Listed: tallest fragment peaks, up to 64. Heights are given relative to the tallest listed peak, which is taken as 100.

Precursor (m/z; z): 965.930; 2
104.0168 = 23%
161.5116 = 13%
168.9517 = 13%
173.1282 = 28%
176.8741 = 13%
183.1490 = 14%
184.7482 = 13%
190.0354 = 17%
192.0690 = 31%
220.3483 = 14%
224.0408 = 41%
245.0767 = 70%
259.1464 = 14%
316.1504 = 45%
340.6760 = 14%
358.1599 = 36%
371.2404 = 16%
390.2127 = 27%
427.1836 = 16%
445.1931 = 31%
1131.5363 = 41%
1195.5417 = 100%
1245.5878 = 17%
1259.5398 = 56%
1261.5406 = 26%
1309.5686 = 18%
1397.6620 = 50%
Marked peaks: 390.2127 -> y_4, 1259.5398 -> y_11, 316.1504 -> b_3, 445.1931 -> b_4, 1195.5417 -> y_11-CH4SO, 427.1836 -> b_4-H2O, 173.1282 -> a_2, 358.1599 -> internal-LDE
Ranked matches:
1) SLDELNPIYM[Oxidation]M[Oxidation]SDSGAR (90%)
Elemental formula: C79H127N21O31S2 | Matched intensity: 42% | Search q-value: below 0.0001 | Precursor neutral mass: 1929.845 Da | Residues the ladder does not order: S1-D3, L5-N6, P7-D13, S14-R17

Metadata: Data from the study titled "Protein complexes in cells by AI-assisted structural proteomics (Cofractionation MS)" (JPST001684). Organism of origin: Bacillus subtilis subsp. subtilis str. 168. Recorded for this sample: strain: 168. Cleavage enzyme: trypsin. Mass spectrometer used: Q Exactive.